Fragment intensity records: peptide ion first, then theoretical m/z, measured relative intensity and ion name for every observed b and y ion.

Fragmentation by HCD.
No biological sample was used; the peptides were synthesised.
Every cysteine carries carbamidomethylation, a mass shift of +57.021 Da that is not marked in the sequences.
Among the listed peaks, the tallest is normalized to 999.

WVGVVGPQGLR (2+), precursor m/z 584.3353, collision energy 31
175.119(29) = y1
285.672(9) = y5^2+
286.155(197) = b2
288.203(6) = y2
314.182(7) = y6^2+
343.176(152) = b3
345.224(19) = y3
363.716(18) = y7^2+
413.251(2) = y8^2+
442.245(68) = b4
473.283(2) = y4
541.313(15) = b5
570.336(97) = y5
627.357(393) = y6
726.426(463) = y7
825.494(74) = y8
882.516(999) = y9
981.584(123) = y10

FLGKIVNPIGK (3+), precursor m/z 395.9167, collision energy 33
147.113(161) = y1
159.113(11) = y3^2+
204.134(822) = y2
207.639(141) = y4^2+
261.160(129) = b2
317.218(197) = y3
318.181(20) = b3
370.737(5) = y7^2+
414.271(999) = y4
434.784(94) = y8^2+
446.276(47) = b4
463.295(172) = y9^2+
519.837(56) = y10^2+
528.314(318) = y5
559.360(84) = b5
627.382(422) = y6
658.429(34) = b6
740.466(405) = y7
772.472(32) = b7
868.561(15) = y8
925.583(31) = y9

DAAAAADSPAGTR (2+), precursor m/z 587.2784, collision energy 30
175.119(81) = y1
187.071(487) = b2
258.108(999) = b3
329.146(549) = b4
333.188(92) = y3
400.183(298) = b5
404.225(128) = y4
423.209(51) = y9^2+
471.220(78) = b6
494.246(49) = y11^2+
501.278(253) = y5
588.310(536) = y6
703.337(611) = y7
774.374(950) = y8
845.411(927) = y9
916.448(440) = y10
987.485(75) = y11

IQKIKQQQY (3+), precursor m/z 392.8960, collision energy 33
182.081(999) = y1
242.150(424) = b2
306.216(12) = b5^2+
310.140(46) = y2
370.245(423) = b3
434.274(79) = b7^2+
438.198(15) = y3
468.269(41) = y7^2+
483.329(101) = b4
694.352(49) = y5
807.436(43) = y6

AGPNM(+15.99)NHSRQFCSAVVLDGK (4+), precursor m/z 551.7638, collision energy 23
129.066(161) = b2
147.113(11) = y1
204.134(224) = y2
216.626(11) = y4^2+
266.160(95) = y5^2+
315.695(97) = y6^2+
319.161(61) = y3
369.653(15) = b7^2+
432.245(270) = y4
472.868(59) = b12^3+
501.879(169) = b13^3+
525.558(213) = b14^3+
531.314(559) = y5
558.581(75) = b15^3+
628.783(17) = b11^2+
630.382(373) = y6
660.312(71) = y17^3+
690.359(52) = y12^2+
692.663(999) = y18^3+
701.419(57) = y7
708.798(58) = b12^2+
711.670(546) = y19^3+
733.875(56) = y13^2+
752.314(216) = b13^2+
787.833(501) = b14^2+
837.367(339) = b15^2+
886.901(61) = b16^2+

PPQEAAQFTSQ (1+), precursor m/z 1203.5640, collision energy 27
147.076(19) = y1
195.113(27) = b2
234.108(30) = y2
323.171(342) = b3
335.156(31) = y3
452.214(756) = b4
482.225(72) = y4
523.251(820) = b5
594.288(937) = b6
610.283(93) = y5
681.320(54) = y6
722.347(999) = b7
752.357(46) = y7
869.415(780) = b8
881.400(47) = y8
970.463(488) = b9
1009.458(151) = y9
1057.495(327) = b10
1106.511(305) = y10

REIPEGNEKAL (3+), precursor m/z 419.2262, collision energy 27
132.102(138) = y1
203.139(42) = y2
248.648(38) = b4^2+
286.151(123) = b2
287.663(15) = y5^2+
313.169(22) = b5^2+
331.234(57) = y3
399.235(999) = b3
429.222(72) = y8^2+
460.277(50) = y4
527.270(155) = b9^2+
562.788(164) = b10^2+
574.320(43) = y5
625.330(95) = b5
631.341(160) = y6
682.352(51) = b6
760.384(47) = y7
796.395(20) = b7
925.437(16) = b8

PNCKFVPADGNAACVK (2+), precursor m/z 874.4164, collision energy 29
212.103(45) = b2
372.134(128) = b3
406.212(26) = y3
500.229(144) = b4
515.245(24) = b9^2+
647.297(151) = b5
719.350(139) = y7
746.365(397) = b6
768.869(36) = y14^2+
825.890(37) = y15^2+
1002.467(999) = y10
1101.536(235) = y11
1248.604(159) = y12

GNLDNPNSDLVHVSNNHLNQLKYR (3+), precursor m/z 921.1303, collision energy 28
172.072(345) = b2
175.119(74) = y1
285.156(92) = b3
338.182(55) = y2
400.183(89) = b4
466.277(52) = y3
514.226(90) = b5
536.307(22) = y8^2+
579.361(36) = y4
611.278(14) = b6
650.349(15) = y10^2+
693.865(157) = y11^2+
707.420(18) = y5
743.400(87) = y12^2+
811.929(333) = y13^2+
821.463(131) = y6
861.463(112) = y14^2+
918.005(107) = y15^2+
934.547(86) = y7
975.519(73) = y16^2+
1019.035(167) = y17^2+
1071.606(35) = y8
1076.056(118) = y18^2+
1124.583(999) = y19^2+
1181.604(242) = y20^2+
1185.649(28) = y9
1239.118(157) = y21^2+
1295.660(25) = y22^2+
1299.692(33) = y10
1386.724(156) = y11
1485.792(63) = y12
1622.851(67) = y13

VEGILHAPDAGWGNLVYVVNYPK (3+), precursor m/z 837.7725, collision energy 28
147.113(99) = y1
229.118(108) = b2
244.166(174) = y2
286.140(51) = b3
399.224(28) = b4
407.229(77) = y3
441.740(24) = y7^2+
521.272(118) = y4
620.340(186) = y5
623.814(121) = b12^2+
649.367(43) = b6
652.325(173) = b13^2+
709.347(319) = b14^2+
719.409(256) = y6
720.404(242) = b7
765.889(522) = b15^2+
815.423(94) = b16^2+
882.472(999) = y7
932.484(54) = b9
981.540(574) = y8
1003.521(82) = b10
1060.542(165) = b11
1094.625(108) = y9
1208.667(49) = y10
1246.621(79) = b12
1265.689(106) = y11
1303.643(59) = b13
1417.686(78) = b14

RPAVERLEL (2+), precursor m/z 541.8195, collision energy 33
132.102(147) = y1
254.161(56) = b2
261.145(46) = y2
355.209(240) = b6^2+
424.267(94) = b4
463.769(158) = y8^2+
476.272(437) = b8^2+
530.330(108) = y4
553.309(181) = b5
659.372(37) = y5
758.441(93) = y6
829.478(198) = y7
926.531(999) = y8

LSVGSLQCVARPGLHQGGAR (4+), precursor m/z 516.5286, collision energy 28
175.119(20) = y1
201.123(224) = b2
313.162(23) = y6^2+
357.213(17) = b4
360.199(23) = y4
446.741(30) = y9^2+
460.242(36) = y13^3+
488.258(59) = y5
502.928(101) = y14^3+
524.792(45) = y10^2+
525.952(16) = b15^3+
540.623(113) = y15^3+
560.310(97) = y11^2+
569.634(201) = y16^3+
588.641(999) = y17^3+
609.844(81) = y12^2+
621.664(541) = y18^3+
625.316(14) = y6
650.674(342) = y19^3+
689.860(337) = y13^2+
753.889(279) = y14^2+
810.431(73) = y15^2+
853.947(41) = y16^2+
882.458(228) = y17^2+
892.475(33) = y9

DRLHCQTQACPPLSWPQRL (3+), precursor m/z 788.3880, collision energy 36
132.102(94) = y1
261.643(160) = b4^2+
272.135(412) = b2
288.203(160) = y2
341.658(160) = b5^2+
385.219(207) = b3
405.687(457) = b6^2+
456.211(302) = b7^2+
513.314(793) = y4
520.241(281) = b8^2+
522.278(999) = b4
555.759(126) = b9^2+
682.309(245) = b5
699.394(185) = y5
786.426(506) = y6

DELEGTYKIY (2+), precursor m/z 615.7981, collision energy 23
182.081(876) = y1
245.077(999) = b2
295.165(313) = y2
358.161(461) = b3
423.260(125) = y3
437.221(6) = y7^2+
468.719(196) = b8^2+
487.203(281) = b4
493.763(296) = y8^2+
525.261(59) = b9^2+
544.225(36) = b5
558.285(7) = y9^2+
586.324(140) = y4
645.273(108) = b6
687.371(95) = y5
744.393(802) = y6
808.336(162) = b7
873.435(592) = y7
936.431(234) = b8
986.519(290) = y8
1049.515(738) = b9